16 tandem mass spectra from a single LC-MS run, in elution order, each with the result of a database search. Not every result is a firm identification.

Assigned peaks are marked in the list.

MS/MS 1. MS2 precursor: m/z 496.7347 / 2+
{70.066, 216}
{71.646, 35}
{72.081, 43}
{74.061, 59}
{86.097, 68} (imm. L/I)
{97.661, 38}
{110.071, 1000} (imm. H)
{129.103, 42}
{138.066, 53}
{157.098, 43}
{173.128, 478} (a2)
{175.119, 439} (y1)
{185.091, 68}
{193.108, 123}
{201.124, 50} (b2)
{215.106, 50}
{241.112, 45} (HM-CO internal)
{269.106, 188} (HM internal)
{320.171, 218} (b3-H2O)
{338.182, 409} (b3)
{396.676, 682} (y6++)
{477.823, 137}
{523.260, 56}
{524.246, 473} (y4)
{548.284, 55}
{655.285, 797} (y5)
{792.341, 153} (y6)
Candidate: SLHMYAN[+0.9840]R
Match probability: 95%

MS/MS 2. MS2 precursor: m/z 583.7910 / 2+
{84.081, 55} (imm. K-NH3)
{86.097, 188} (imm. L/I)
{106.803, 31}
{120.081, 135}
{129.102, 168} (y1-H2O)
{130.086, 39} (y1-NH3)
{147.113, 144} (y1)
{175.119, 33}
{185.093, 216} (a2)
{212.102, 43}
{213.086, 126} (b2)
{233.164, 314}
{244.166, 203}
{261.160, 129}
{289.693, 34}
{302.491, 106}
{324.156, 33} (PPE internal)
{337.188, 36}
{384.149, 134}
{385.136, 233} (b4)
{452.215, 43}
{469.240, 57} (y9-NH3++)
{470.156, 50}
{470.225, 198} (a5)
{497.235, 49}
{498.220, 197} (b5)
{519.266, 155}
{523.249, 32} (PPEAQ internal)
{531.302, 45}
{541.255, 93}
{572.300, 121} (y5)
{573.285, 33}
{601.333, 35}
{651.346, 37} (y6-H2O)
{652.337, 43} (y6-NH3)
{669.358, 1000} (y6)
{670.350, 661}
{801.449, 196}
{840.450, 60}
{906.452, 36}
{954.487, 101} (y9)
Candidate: DPN[+0.9840]GLPPEAQK
Match probability: 60%
Runners-up: DPNGLPPEAQ[+0.9840]K (20%); another sequence or form (20%)
The doubt is over which residue is modified.

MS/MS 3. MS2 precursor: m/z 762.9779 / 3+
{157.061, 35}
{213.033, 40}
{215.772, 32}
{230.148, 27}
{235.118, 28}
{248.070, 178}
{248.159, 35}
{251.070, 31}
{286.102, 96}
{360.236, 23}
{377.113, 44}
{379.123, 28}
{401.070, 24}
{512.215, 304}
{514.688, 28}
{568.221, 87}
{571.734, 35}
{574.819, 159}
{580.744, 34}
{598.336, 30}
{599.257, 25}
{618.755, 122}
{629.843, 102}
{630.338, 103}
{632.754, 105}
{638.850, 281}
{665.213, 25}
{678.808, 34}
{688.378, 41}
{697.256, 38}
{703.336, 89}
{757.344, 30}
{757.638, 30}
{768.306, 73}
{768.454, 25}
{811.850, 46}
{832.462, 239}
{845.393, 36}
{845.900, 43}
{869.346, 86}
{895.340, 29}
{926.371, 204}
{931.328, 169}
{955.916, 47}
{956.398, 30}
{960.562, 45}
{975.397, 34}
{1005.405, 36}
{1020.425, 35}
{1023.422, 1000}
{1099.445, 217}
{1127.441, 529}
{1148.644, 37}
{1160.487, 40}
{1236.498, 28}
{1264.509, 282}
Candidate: unidentified

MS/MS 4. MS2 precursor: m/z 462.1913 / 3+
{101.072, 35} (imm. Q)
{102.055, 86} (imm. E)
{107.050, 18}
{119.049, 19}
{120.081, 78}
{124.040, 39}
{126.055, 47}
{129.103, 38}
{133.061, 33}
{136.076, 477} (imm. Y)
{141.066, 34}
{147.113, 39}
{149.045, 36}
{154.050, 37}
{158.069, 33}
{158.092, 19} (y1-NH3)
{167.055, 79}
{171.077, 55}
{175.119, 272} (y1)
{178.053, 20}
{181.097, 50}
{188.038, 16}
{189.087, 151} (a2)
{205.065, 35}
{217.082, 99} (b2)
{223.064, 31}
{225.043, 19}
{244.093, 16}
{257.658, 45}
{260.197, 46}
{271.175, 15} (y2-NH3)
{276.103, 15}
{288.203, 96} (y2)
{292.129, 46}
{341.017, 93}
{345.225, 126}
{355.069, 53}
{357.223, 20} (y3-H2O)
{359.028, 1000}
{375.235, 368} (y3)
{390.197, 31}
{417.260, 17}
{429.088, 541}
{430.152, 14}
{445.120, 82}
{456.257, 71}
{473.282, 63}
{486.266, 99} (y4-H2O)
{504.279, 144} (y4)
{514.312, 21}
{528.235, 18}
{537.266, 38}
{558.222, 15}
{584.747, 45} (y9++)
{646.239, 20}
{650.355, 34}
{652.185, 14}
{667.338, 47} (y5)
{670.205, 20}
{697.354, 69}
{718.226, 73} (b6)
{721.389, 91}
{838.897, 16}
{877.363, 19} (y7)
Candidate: SEYQADYESLR, carrying an aluminium ion in place of three protons (+23.958 Da) at an undetermined site
Match probability: 90%

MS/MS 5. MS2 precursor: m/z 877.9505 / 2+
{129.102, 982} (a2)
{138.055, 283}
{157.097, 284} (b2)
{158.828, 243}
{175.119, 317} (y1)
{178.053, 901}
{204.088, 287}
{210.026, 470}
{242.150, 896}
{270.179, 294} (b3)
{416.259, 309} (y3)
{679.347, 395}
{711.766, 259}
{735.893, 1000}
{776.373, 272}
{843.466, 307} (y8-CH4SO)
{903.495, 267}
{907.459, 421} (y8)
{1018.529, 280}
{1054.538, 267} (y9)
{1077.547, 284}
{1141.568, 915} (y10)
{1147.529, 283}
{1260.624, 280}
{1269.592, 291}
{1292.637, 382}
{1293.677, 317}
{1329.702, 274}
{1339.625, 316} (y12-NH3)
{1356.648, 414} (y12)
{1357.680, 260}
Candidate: GVLQSQSFSGM[+15.9949]TVLQR via the M+1 peak
Match probability: 99%

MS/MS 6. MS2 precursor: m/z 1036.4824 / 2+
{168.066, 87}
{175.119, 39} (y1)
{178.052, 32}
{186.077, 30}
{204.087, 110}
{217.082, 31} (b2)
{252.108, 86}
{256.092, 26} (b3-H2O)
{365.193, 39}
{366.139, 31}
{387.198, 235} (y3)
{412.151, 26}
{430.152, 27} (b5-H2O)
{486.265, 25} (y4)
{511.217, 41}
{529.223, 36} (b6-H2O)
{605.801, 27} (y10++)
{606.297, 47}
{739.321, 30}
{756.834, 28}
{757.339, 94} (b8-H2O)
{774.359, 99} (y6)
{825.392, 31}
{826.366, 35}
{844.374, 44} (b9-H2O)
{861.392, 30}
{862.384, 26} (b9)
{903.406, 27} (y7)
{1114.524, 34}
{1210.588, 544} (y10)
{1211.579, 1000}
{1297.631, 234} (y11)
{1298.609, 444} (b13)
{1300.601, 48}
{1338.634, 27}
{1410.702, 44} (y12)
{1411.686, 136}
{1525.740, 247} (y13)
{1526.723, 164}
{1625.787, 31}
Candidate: SEGSSVN[+0.9840]LSPPLEQC[+57.0215]VPDR
Match probability: 80%
Runners-up: SEGSSVNLSPPLEQ[+0.9840]C[+57.0215]VPDR (5%); another sequence or form (15%)
The doubt is over which residue is modified.

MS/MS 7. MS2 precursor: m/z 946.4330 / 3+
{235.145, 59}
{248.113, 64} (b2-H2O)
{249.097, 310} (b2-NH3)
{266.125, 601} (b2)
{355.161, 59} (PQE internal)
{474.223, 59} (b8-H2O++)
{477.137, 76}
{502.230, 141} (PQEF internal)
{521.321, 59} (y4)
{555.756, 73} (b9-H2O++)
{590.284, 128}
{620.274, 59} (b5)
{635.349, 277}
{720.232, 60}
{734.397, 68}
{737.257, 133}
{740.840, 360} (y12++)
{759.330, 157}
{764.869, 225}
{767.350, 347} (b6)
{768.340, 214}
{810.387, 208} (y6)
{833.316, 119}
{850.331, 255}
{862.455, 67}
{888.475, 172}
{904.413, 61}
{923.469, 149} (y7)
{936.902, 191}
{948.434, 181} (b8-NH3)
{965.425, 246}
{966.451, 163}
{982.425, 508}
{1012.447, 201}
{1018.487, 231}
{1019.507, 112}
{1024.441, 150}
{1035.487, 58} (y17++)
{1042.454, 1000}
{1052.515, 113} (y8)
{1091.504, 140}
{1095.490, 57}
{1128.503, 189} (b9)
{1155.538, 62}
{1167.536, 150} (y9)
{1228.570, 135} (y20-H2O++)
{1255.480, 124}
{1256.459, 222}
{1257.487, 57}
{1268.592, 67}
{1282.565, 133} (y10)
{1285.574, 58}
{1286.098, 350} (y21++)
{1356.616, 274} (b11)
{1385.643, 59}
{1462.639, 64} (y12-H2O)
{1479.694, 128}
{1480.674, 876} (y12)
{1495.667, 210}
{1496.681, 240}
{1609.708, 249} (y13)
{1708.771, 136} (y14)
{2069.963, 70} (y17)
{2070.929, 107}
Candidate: HQPQEFPTYVEPTN[+0.9840]DEIC[+57.0215]EAFRK via the M+1 peak
Match probability: 90%

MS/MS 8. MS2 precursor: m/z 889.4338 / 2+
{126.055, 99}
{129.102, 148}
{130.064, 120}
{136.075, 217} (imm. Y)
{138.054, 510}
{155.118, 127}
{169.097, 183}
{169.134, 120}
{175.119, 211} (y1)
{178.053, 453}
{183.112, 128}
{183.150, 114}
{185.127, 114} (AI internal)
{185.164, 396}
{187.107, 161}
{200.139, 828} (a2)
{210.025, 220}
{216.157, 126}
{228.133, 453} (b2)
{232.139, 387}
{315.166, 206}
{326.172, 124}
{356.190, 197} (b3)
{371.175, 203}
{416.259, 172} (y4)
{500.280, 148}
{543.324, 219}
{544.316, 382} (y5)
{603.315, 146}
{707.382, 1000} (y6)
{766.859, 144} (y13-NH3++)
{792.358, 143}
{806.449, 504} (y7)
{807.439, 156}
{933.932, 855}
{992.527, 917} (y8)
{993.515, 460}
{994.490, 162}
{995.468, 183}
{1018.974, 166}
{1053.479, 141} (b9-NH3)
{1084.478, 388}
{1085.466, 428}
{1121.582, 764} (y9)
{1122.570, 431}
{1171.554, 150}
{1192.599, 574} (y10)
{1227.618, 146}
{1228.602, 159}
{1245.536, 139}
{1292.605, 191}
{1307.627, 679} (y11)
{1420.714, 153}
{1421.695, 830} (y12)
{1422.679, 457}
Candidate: NLQNN[+0.9840]AEWVYQGAIR via the M+1 peak
Match probability: 55%
Runners-up: NLQN[+0.9840]N[+0.9840]AEWVYQGAIR (30%); another sequence or form (15%)
Deamidation and a 13C precursor both add about 1 Da.

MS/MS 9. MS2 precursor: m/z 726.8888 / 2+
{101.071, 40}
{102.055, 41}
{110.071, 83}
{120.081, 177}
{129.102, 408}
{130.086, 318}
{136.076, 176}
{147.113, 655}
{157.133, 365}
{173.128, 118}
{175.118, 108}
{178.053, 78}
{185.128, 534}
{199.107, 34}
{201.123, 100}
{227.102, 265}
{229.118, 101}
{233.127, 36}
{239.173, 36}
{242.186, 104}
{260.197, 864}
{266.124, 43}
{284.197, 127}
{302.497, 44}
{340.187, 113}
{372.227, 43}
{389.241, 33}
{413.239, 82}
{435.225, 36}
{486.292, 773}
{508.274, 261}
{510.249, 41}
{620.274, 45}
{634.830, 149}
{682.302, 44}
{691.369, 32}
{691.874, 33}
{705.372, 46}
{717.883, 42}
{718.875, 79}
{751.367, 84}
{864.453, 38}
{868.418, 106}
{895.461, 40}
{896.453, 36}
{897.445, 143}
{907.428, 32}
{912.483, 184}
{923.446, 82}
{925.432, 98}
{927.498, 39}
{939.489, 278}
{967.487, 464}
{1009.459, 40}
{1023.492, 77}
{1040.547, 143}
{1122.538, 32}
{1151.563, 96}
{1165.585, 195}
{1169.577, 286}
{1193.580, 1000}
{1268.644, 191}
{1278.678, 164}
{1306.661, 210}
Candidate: no reliable match

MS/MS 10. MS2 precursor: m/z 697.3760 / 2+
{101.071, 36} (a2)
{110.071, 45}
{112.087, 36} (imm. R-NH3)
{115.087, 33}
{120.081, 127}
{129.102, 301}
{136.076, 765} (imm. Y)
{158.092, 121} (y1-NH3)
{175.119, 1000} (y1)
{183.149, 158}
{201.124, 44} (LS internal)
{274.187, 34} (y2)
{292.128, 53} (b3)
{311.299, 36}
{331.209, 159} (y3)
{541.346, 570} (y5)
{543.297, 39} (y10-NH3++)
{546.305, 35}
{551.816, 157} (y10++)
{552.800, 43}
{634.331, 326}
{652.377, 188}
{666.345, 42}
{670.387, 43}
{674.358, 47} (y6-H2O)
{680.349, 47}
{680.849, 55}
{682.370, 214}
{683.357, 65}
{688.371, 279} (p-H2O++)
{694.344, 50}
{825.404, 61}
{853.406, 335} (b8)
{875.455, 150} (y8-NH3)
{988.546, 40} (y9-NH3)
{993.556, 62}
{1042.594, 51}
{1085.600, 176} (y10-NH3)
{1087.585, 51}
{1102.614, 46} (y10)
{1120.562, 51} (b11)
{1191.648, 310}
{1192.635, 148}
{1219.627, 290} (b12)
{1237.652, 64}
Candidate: GAYPLSIEPIGVR with a sodium ion in place of a proton (+21.982 Da) (unlocalised)
Match probability: 40%
Runners-up: another sequence or form (60%)

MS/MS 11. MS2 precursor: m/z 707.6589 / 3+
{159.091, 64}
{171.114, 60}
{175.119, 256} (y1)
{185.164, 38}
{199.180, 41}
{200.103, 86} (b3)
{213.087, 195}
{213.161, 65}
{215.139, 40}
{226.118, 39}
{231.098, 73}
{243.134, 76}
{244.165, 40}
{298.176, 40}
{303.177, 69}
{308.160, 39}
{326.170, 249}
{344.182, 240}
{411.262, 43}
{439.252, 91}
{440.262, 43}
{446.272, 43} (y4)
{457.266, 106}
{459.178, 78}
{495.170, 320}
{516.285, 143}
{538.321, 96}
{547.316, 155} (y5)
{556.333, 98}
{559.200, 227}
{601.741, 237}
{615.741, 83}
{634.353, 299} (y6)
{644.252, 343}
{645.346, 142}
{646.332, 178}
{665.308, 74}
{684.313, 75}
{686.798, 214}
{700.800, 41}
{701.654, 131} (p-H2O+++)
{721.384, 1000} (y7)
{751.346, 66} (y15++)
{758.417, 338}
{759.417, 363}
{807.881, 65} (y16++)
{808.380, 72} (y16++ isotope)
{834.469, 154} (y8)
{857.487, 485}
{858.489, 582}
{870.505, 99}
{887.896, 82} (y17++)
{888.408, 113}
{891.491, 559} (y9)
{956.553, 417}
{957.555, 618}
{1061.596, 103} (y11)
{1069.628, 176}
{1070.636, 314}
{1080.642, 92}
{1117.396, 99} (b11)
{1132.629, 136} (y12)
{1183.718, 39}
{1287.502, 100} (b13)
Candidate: AGAFC[+57.0215]LSEDAGLGISSTASLR with a calcium ion in place of two protons (+37.947 Da) (unlocalised)
Match probability: 90%

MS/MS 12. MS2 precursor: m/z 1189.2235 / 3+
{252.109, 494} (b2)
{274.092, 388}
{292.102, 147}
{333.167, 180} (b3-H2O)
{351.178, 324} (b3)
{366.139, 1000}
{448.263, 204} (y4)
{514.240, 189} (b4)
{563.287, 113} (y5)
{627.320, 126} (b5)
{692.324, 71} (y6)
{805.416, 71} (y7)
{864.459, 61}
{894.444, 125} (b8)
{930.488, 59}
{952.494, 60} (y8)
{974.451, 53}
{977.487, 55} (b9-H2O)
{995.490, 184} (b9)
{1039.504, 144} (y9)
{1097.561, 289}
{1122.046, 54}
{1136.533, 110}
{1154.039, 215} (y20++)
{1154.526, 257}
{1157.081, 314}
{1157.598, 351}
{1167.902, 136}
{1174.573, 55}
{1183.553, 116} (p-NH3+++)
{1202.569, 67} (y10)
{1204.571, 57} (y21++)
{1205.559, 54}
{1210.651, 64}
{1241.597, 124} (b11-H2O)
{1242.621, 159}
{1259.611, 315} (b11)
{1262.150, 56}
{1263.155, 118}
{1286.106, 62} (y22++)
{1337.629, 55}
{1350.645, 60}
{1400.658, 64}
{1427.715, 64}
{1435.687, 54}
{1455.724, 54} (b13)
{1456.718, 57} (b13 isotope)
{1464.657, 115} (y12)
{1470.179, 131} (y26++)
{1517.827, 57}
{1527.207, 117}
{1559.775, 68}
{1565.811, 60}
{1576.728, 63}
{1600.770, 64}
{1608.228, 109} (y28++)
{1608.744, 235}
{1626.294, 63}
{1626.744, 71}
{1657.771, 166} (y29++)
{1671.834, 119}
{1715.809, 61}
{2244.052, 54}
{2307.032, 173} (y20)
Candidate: HNVYIN[-17.0265]GITYTPVSSTNEKDM[+15.9949]YSFLEDMGLK
Match probability: 70%
Runners-up: another sequence or form (30%)

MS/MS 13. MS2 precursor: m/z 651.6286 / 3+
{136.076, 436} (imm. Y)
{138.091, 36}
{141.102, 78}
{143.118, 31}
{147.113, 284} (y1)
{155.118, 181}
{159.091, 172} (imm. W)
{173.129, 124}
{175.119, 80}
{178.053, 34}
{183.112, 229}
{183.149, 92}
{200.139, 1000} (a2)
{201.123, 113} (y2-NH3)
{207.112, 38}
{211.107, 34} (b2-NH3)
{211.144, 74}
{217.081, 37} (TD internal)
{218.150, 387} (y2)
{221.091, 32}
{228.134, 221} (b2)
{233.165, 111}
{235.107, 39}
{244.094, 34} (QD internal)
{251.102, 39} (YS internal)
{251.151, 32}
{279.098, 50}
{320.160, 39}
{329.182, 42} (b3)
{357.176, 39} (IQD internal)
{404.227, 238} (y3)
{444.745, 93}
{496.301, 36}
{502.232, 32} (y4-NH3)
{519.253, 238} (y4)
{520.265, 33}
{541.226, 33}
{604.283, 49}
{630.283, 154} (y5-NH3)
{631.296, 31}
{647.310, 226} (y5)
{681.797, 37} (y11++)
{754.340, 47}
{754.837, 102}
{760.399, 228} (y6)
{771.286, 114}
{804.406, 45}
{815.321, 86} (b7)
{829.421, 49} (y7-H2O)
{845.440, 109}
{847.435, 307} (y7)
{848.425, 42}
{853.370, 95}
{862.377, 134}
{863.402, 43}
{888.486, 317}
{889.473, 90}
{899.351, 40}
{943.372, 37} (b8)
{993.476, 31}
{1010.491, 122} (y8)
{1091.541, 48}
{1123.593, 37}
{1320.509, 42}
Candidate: NLTDFAEQYSIQDWAK, carrying an aluminium ion in place of three protons (+23.958 Da) at an undetermined site
Match probability: 90%

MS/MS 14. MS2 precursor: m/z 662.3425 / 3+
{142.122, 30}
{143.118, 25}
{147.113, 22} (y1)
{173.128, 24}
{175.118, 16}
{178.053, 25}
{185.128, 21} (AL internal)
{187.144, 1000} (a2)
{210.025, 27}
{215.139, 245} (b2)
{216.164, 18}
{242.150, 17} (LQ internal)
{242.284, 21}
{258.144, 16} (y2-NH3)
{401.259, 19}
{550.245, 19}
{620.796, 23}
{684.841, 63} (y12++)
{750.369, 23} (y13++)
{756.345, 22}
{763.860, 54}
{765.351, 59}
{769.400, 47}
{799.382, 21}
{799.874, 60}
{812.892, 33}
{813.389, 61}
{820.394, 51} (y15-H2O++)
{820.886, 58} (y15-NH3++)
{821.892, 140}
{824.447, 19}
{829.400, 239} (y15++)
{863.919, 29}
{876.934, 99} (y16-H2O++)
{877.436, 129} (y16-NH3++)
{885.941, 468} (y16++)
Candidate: TILGTMPAFEVSLQALQK with a calcium ion in place of two protons (+37.947 Da) (unlocalised)
Match probability: 40%
Runners-up: another sequence or form (60%)

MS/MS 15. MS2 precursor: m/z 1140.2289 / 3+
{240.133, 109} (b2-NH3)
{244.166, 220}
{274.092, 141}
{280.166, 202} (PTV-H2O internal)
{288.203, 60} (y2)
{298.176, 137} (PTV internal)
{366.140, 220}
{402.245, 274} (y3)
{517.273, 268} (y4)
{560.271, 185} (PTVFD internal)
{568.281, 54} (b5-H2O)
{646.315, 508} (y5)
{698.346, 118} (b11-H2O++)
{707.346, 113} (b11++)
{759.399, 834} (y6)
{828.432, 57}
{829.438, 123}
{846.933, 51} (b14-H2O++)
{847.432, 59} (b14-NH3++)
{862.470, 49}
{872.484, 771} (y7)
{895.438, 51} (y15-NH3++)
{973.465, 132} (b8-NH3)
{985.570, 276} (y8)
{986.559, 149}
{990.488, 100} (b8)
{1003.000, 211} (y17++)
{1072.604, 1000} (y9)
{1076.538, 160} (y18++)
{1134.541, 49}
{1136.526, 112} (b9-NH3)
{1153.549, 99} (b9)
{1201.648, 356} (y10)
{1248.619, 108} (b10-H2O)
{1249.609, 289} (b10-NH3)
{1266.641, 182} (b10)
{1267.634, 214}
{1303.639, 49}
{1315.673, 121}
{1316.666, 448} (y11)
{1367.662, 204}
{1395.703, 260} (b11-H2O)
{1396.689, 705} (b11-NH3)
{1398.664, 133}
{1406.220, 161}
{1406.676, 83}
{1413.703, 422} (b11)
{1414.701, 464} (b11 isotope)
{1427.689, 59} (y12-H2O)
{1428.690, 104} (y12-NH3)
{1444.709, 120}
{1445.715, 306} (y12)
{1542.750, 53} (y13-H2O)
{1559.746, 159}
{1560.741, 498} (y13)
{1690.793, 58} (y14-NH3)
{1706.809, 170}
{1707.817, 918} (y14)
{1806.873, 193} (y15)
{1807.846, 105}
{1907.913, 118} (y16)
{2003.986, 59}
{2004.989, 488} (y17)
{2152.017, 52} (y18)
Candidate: QKDVDKEFYLFPTVFDEN[+0.9840]ESLLLEDNIR via the M+1 peak
Match probability: 90%

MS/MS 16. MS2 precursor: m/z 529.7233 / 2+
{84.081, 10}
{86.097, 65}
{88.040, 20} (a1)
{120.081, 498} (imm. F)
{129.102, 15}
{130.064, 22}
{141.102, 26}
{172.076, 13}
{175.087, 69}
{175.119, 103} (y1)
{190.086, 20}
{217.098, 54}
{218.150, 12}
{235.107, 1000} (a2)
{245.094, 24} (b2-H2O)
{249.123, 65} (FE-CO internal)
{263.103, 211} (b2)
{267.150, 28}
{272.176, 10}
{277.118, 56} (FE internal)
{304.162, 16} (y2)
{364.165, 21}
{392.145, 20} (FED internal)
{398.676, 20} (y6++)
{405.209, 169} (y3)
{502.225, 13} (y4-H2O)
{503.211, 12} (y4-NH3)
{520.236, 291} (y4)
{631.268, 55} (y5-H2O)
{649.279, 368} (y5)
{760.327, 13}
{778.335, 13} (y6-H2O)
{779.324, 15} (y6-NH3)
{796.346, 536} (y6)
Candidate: DFFEDTER
Match probability: 99%

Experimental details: Source species: Homo sapiens. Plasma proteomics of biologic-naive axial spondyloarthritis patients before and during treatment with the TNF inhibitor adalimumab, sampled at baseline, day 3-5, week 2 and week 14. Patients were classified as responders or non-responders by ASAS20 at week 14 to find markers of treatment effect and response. Sample details: material: depleted plasma; treatment: adalimumab; clinical group: axial spondyloarthritis, responder. enzyme=trypsin. Run on Q Exactive HF.